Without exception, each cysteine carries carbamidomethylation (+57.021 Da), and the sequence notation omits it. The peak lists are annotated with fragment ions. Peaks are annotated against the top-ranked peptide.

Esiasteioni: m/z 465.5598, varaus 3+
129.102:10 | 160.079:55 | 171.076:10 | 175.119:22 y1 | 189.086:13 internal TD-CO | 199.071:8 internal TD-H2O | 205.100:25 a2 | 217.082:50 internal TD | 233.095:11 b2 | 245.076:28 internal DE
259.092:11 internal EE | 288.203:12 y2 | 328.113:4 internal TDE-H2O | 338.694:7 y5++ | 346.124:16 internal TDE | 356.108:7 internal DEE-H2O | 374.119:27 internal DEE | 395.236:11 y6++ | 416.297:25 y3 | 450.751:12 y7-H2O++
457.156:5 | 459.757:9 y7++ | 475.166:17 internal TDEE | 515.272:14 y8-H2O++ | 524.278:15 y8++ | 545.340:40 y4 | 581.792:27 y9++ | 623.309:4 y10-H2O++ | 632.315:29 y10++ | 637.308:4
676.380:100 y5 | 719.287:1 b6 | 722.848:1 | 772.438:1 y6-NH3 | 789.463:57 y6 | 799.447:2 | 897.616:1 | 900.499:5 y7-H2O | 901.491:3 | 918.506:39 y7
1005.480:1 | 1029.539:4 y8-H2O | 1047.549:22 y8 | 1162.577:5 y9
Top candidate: MTDEEIMEKLR
How sure: 0.99
Mods: none
Calculated mass: 1393.6581 Da
Share of listed intensity explained: 88%
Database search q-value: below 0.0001
Protein: Serine/threonine-protein kinase PAK 2 (PAK2, Q13177)
Position in protein: 227-237
Taxon: Homo sapiens
Precursor neutral mass: 1393.658 Da
Residues the ladder does not order: none

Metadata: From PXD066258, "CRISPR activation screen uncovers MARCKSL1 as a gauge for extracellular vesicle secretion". Species of origin: Homo sapiens. Digestion was done with trypsin. Fragmentation was carried out by HCD.